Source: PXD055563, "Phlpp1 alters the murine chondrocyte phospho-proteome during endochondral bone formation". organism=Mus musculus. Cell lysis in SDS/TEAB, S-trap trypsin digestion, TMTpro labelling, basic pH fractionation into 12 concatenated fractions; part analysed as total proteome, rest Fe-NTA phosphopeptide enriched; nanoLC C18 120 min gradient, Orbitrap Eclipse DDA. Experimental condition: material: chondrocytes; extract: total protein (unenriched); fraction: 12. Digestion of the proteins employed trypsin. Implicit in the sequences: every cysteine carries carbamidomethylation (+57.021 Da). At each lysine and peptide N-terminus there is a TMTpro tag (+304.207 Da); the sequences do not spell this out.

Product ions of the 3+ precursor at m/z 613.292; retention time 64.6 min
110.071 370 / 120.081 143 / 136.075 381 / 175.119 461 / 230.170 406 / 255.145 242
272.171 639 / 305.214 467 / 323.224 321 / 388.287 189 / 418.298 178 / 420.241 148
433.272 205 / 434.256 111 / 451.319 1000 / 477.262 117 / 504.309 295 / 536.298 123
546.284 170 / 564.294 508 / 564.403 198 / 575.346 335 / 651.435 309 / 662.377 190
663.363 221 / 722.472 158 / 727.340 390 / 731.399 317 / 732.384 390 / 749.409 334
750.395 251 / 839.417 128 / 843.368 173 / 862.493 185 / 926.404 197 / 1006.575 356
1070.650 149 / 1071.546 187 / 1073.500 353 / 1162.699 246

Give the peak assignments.
y1 175.119
y2 272.171
y5 727.340
b1 420.241
b2 477.262
b3 564.294
b4 663.363
b5 750.395
y2-NH3 255.145
b3-H2O 546.284
b5-H2O 732.384
a3 536.298
imm. Y 136.075
tag ion 305.214

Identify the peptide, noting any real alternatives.
DGSVSVM[Oxidation]DYYEPR (confident)

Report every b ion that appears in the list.
b1, b2, b3, b4 and b5.